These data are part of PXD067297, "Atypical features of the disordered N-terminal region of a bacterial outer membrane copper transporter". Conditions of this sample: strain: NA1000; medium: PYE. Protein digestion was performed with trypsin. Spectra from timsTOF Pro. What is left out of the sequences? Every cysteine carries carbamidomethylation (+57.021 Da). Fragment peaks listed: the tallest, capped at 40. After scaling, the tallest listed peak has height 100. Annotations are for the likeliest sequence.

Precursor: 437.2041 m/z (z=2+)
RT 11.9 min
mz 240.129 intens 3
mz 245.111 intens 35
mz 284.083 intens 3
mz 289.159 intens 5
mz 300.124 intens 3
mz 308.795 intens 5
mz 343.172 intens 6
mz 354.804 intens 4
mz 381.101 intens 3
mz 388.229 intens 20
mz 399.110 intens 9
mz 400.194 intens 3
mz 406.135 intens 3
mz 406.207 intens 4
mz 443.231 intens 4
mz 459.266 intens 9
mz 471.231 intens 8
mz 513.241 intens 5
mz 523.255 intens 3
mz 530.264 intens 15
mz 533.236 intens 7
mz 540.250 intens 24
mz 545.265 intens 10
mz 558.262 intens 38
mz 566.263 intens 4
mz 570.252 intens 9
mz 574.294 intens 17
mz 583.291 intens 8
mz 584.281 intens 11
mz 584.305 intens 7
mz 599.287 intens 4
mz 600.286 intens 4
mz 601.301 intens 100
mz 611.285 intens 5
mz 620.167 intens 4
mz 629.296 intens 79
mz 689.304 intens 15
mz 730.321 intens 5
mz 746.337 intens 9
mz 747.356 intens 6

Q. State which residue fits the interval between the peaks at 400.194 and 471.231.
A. With a residue mass of 71.037, alanine (A) matches the gap of 71.037.

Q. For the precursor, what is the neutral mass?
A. That works out to 872.394 Da: (m/z − 1.00728) × 2.

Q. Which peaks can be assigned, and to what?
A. 245.111 (y2); 343.172 (b3); 400.194 (b4); 471.231 (b5); 530.264 (a6); 540.250 (b6-H2O); 558.262 (b6); 601.301 (a7); 611.285 (b7-H2O); 629.296 (b7)

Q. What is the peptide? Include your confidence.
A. RADGASAPE
ID confidence: 0.99

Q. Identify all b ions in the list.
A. b3, b4, b5, b6 and b7.